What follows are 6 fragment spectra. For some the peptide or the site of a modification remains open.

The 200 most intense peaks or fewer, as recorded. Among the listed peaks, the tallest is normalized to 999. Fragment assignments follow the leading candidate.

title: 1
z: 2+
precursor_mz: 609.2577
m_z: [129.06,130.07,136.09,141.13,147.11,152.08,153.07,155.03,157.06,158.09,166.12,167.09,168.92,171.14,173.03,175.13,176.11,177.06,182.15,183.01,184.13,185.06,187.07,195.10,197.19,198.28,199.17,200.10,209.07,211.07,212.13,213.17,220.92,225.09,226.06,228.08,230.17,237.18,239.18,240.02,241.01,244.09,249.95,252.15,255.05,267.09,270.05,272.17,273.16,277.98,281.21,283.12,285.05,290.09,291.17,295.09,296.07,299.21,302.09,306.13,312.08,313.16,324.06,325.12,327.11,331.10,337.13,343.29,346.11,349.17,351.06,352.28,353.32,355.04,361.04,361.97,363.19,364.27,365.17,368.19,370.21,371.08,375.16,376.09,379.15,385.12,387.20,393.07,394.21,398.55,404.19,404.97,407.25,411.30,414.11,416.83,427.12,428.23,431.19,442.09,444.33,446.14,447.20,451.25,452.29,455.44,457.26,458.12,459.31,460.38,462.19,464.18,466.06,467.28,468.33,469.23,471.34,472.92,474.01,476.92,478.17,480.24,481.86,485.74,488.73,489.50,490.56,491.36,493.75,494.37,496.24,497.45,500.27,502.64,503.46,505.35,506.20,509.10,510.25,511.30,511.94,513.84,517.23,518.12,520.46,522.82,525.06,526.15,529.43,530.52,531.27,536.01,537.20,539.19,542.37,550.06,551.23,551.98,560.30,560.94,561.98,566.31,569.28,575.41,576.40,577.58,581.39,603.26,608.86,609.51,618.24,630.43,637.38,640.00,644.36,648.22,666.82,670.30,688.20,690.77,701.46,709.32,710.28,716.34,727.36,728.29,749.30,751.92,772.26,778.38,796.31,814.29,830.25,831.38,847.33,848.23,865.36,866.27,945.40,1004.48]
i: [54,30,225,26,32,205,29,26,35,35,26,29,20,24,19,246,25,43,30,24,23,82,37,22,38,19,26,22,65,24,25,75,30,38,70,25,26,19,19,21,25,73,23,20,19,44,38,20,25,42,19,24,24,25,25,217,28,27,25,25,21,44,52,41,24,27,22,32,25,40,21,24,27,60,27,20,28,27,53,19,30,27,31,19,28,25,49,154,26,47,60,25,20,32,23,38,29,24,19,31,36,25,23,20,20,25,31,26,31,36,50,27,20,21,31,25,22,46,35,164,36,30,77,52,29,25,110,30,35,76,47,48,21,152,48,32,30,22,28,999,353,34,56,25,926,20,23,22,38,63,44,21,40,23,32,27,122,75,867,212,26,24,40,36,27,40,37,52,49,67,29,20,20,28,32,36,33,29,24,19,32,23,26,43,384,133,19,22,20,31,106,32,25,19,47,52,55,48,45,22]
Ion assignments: -
Plausible peptides: unknown

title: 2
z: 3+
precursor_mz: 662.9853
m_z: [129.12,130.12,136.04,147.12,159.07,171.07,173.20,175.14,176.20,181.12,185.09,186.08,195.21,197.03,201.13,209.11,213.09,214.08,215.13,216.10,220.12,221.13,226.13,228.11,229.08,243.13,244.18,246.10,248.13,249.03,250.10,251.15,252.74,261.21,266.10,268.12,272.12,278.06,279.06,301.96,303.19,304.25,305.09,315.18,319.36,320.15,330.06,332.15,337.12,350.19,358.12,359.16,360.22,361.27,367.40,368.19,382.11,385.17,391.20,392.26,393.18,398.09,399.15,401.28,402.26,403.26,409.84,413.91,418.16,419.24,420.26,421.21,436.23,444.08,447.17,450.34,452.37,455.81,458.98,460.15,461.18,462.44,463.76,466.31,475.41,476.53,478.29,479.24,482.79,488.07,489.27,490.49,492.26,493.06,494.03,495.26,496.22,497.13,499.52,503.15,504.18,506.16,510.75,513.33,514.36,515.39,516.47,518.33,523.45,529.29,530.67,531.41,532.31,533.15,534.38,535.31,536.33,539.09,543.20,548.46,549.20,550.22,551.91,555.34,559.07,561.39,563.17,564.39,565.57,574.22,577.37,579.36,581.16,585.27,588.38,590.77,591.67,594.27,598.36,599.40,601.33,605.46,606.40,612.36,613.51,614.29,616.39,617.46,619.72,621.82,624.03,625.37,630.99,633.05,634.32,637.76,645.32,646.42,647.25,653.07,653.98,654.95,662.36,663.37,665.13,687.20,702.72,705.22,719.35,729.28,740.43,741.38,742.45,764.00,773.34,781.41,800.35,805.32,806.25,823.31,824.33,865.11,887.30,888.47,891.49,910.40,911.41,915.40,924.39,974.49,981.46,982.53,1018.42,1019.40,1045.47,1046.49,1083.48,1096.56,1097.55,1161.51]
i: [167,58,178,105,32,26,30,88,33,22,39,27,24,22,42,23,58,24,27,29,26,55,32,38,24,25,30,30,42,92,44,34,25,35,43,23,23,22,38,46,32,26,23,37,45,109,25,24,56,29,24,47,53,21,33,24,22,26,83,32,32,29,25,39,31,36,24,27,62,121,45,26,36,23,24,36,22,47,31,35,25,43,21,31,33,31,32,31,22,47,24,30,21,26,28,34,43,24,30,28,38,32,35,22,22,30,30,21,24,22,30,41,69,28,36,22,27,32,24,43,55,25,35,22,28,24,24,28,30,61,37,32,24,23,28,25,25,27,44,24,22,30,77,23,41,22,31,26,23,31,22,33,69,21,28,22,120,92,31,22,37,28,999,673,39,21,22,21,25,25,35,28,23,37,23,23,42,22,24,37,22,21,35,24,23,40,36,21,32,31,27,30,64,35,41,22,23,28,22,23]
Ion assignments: 147.12 [y1 +K]; 246.10 [y2 +V]; 359.16 [y3 +L]; 496.22 [y4 +H]; 625.37 [y5 +E]; 740.43 [y6 +D]; 887.30 [y7 +M[Oxidation]]; 974.49 [y8 +S]; 1045.47 [y9 +A]; 523.45 [y9++]; 719.35 [y12++ +NYD]; 574.22 [y15+++ +AVI]; 266.10 [b2 +QH]; 337.12 [b3 +A]; 436.23 [b4 +V]; 549.20 [b5 +I]; 129.12 [y1-H2O]; 418.16 [b4-H2O]; 645.32 [b6-H2O]; 136.04 [imm Y]; 888.47 [y7 isotope]; 1046.49 [y9 isotope]
Plausible peptides:
- QHAVINYDASM[Oxidation]DEHLVK as its M+1 isotope, probability 99%
Chemical formula: C85H132N24O29S
Cleavages seen: 13 of 16
Source protein: Centrosomal protein of 170 kDa (Cep170, Q6A065)
Species: Mus musculus

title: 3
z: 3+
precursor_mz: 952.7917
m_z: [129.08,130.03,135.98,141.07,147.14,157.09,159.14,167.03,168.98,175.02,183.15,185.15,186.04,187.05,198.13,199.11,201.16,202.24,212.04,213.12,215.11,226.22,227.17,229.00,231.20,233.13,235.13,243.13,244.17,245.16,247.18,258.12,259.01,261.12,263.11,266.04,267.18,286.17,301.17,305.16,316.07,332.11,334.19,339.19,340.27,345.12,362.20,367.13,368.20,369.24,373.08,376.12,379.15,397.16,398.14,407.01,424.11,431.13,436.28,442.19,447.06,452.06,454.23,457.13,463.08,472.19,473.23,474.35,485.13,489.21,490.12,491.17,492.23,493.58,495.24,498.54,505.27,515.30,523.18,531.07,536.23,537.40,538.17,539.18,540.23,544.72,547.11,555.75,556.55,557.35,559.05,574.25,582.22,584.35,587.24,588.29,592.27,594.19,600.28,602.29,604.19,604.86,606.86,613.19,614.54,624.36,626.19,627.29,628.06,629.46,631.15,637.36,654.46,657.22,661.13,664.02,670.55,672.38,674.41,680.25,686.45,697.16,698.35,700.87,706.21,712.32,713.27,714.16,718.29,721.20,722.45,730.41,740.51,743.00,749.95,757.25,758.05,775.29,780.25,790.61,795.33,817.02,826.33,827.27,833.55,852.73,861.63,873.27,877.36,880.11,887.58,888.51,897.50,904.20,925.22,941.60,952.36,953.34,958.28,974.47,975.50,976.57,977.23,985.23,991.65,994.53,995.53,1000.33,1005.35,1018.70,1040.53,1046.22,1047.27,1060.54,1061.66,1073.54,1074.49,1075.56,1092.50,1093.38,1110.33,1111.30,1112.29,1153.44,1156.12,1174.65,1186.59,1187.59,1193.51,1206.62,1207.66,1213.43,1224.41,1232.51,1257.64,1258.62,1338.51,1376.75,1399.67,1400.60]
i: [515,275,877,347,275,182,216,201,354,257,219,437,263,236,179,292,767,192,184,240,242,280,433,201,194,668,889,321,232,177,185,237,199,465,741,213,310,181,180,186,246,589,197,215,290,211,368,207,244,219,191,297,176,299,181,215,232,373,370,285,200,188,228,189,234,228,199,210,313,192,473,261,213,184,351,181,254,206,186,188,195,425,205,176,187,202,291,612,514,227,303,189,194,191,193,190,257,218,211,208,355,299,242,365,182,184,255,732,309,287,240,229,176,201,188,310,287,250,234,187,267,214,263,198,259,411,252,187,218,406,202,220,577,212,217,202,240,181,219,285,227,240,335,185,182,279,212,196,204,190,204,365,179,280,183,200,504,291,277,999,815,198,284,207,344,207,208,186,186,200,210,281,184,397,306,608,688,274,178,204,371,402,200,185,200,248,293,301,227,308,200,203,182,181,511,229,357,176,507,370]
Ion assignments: 147.14 [y1 +K]; 362.20 [y3 +SQ]; 490.12 [y4 +Q]; 627.29 [y5 +H]; 740.51 [y6 +L]; 974.47 [y8 +SF]; 1073.54 [y9 +V]; 537.40 [y9++]; 1186.59 [y10 +I]; 1257.64 [y11 +A]; 817.02 [y14++ +DPY]; 229.00 [b2 +DL]; 397.16 [b4 +PA]; 495.24 [b9++]; 1338.51 [b12 +FSD]; 718.29 [b13++ +P]; 941.60 [b17++]; 129.08 [y1-H2O]; 258.12 [y2-NH3]; 345.12 [y3-NH3]; 472.19 [y4-H2O]; 379.15 [b4-H2O]; 201.16 [a2]; 135.98 [imm Y]; 1258.62 [y11 isotope]
Plausible peptides:
- DLPAM[Oxidation]DKDSFSDPYAIVSFLHQSQK as its M+1 isotope, probability 99%
Chemical formula: C127H191N31O42S
Cleavages seen: 15 of 24
Source protein: Dysferlin (Dysf, Q9ESD7)
Species: Mus musculus

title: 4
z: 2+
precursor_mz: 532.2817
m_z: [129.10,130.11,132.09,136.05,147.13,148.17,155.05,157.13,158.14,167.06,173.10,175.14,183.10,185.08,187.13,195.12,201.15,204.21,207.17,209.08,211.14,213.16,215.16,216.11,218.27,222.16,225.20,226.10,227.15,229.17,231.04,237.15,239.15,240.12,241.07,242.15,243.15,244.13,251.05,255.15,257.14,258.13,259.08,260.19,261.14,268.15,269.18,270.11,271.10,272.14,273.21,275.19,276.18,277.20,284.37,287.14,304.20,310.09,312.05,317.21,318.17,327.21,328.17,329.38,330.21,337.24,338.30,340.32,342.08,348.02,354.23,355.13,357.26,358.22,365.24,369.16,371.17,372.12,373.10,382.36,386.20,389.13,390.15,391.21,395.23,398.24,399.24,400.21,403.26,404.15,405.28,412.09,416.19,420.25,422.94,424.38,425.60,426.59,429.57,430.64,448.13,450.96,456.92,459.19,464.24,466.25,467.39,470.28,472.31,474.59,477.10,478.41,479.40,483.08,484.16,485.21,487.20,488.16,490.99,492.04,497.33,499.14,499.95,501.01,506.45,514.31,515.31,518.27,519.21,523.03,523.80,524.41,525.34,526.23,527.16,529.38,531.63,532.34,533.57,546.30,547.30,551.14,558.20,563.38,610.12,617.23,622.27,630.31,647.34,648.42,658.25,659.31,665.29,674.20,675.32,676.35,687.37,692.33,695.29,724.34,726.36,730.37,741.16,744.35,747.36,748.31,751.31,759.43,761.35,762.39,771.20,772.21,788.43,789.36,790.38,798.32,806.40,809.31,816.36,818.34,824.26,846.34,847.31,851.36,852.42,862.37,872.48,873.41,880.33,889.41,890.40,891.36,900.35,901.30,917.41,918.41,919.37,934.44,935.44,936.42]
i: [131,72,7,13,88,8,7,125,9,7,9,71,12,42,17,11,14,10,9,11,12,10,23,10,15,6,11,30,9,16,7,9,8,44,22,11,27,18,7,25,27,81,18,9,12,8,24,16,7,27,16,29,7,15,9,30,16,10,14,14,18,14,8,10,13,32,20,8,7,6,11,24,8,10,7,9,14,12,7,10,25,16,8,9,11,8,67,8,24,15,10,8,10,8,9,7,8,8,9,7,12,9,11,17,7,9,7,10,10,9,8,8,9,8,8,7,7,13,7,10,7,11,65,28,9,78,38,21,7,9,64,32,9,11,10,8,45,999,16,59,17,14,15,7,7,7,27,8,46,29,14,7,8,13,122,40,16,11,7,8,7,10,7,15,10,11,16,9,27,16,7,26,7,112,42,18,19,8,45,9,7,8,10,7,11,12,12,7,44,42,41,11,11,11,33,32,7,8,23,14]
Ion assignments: 175.14 [y1 +R]; 806.40 [y7]; 935.44 [y8 +E]; 258.13 [b2 +KE]; 386.20 [b4 +GA]; 889.41 [b8]; 157.13 [y1-H2O]; 257.14 [y2-NH3]; 403.26 [y3-H2O]; 788.43 [y7-H2O]; 917.41 [y8-H2O]; 240.12 [b2-H2O]; 369.16 [b4-NH3]; 287.14 [a3]; 936.42 [y8 isotope]
Plausible peptides:
- KEGAEKM[Oxidation]VR, probability 80%

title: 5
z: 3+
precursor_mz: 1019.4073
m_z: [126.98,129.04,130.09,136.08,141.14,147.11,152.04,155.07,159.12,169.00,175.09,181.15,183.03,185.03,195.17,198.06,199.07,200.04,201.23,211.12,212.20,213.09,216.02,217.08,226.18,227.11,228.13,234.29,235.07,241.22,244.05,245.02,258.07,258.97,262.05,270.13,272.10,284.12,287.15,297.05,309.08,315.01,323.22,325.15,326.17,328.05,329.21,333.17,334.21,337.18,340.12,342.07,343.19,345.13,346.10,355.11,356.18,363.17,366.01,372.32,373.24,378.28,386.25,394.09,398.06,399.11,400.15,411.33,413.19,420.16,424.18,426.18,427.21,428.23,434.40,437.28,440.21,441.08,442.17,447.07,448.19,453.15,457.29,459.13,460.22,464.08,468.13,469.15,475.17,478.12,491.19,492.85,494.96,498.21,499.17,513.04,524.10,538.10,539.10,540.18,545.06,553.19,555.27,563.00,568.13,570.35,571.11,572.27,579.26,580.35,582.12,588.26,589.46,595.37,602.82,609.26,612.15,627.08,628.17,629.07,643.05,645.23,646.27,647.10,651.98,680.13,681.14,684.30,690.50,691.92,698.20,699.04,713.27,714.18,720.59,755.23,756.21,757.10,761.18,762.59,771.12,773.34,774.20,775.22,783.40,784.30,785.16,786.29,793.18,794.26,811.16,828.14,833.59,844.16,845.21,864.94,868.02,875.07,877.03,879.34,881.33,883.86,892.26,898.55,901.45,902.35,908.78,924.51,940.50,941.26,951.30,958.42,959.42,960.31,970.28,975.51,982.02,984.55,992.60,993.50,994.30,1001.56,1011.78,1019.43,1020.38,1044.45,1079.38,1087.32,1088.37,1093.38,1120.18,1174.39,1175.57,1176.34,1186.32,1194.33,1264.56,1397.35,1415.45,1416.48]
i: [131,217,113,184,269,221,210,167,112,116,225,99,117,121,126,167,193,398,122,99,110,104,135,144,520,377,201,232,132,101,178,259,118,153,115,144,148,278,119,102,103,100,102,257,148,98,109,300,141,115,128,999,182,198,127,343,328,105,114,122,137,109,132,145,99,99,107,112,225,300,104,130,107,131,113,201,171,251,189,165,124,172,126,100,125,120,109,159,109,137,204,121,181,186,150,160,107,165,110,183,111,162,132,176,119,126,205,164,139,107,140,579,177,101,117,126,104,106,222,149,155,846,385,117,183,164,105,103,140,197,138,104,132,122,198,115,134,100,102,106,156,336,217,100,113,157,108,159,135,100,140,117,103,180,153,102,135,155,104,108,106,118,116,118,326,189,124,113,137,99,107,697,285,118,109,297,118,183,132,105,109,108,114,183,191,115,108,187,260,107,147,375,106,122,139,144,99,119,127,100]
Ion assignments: 175.09 [y1 +R]; 262.05 [y2 +S]; 333.17 [y3 +A]; 420.16 [y4 +S]; 491.19 [y5 +A]; 588.26 [y6 +P]; 645.23 [y7 +G]; 773.34 [y8 +Q]; 901.45 [y10 +GA]; 958.42 [y11 +G]; 1174.39 [y13 +SE]; 864.94 [y18++]; 258.97 [b2 +EE]; 756.21 [b7]; 582.12 [b5-H2O]; 646.27 [y7 isotope]; 774.20 [y8 isotope]; 902.35 [y10 isotope]; 959.42 [y11 isotope]; 1175.57 [y13 isotope]
Plausible peptides:
- EEPEDVGM[Oxidation]APGEAS[Phospho]QGSDSEGGAQGPASASR, probability 55%
- EEPEDVGM[Oxidation]APGEASQGS[Phospho]DSEGGAQGPASASR, probability 40%
Source protein: (E3-independent) E2 ubiquitin-conjugating enzyme UBE2O (Ube2o, Q6ZPJ3)
Species: Mus musculus

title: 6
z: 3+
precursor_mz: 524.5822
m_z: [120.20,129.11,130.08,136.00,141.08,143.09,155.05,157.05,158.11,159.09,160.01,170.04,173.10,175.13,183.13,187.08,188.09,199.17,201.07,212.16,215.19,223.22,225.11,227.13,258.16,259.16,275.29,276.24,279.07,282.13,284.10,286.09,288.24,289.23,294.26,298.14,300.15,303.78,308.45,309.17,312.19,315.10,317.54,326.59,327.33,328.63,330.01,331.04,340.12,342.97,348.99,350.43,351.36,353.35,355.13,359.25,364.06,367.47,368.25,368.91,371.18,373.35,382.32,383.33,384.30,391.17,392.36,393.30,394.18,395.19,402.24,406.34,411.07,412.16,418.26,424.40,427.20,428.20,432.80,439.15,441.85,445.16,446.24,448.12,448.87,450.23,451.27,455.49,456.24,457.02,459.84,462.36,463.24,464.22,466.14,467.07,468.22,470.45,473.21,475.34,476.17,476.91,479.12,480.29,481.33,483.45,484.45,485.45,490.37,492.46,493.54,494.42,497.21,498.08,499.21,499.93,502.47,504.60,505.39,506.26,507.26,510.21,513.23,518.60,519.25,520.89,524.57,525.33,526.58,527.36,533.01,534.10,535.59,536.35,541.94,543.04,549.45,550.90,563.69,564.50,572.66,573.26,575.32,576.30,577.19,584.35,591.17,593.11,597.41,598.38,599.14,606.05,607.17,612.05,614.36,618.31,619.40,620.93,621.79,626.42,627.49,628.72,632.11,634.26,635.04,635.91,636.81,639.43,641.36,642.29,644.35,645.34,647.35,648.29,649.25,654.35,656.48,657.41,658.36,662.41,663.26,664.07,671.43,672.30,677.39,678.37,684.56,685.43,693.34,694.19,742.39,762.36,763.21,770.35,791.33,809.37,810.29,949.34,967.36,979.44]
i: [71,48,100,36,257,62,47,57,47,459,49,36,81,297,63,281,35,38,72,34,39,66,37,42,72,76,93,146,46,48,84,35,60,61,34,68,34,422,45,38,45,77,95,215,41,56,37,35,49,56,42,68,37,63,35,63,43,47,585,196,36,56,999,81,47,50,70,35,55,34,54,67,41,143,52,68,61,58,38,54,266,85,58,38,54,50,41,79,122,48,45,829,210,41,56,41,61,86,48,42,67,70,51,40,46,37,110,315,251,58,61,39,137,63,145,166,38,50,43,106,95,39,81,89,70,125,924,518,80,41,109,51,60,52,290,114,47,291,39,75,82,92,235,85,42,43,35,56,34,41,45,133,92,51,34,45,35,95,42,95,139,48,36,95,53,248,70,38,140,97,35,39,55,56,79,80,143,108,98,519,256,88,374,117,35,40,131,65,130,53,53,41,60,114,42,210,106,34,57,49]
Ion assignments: 456.24 [y8++]; 462.36 [y13+++]; 187.08 [b2 +GE]; 506.26 [b5 +DGF]; 656.48 [b13++]; 284.10 [b3-H2O]; 159.09 [a2]
Plausible peptides:
- GEDGFPGFKGDM[Oxidation]GIK as its M+1 isotope, probability 50%

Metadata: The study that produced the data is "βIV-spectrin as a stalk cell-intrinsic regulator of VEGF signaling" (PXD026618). The biological source of the sample is Mus musculus. Cell lysates in-gel digested with trypsin or in-solution digested with sequential TiO2/Fe-NTA phosphopeptide enrichment (n=3 per group); nanoLC-ESI-MS/MS positive mode on Orbitrap Fusion Lumos; Mascot/Scaffold search, Progenesis label-free quantification. Which instrument? Orbitrap Fusion Lumos. Fragment tolerance: 0.5 m/z.